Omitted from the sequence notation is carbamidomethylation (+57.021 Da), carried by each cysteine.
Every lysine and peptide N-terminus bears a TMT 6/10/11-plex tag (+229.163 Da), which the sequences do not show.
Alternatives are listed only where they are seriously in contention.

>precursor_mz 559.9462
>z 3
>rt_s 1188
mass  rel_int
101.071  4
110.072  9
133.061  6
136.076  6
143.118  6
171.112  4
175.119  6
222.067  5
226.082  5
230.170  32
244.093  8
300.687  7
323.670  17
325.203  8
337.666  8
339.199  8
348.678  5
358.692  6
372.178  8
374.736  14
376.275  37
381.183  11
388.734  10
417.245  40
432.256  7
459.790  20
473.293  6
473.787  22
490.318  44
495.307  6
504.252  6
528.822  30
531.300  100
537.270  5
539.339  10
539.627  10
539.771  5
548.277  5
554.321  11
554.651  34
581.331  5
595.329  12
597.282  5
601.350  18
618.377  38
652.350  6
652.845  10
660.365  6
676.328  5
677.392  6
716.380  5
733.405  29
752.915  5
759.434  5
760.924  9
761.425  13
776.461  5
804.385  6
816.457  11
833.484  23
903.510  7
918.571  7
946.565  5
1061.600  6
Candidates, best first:
* CFHSLQEDGTVR	probable
PTMs: only the fixed ones; Calculated monoisotopic mass: 1676.8143 Da; Matched intensity: 12%; Measured neutral mass: 1676.817 Da
Explained peaks:
101.071 immonium Q
110.072 immonium H
175.119 y1
230.170 cleaved tag
337.666 b3²⁺
372.178 b4-H2O²⁺
381.183 b4²⁺
432.256 y4
537.270 b2
676.328 y6
804.385 y7

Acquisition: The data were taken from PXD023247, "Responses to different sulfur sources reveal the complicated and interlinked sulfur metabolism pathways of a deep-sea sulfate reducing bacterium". The biological source of the sample is Oceanidesulfovibrio marinus. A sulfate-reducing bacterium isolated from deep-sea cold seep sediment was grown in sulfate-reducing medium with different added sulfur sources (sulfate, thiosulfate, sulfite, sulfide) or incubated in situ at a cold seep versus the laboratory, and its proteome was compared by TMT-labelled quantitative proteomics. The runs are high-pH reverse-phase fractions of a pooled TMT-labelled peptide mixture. Experimental condition: run type: fraction series; strain: CS1; material: cells. Digested with trypsin. For these measurements the instrument was Q Exactive Plus and fragmentation was done by HCD.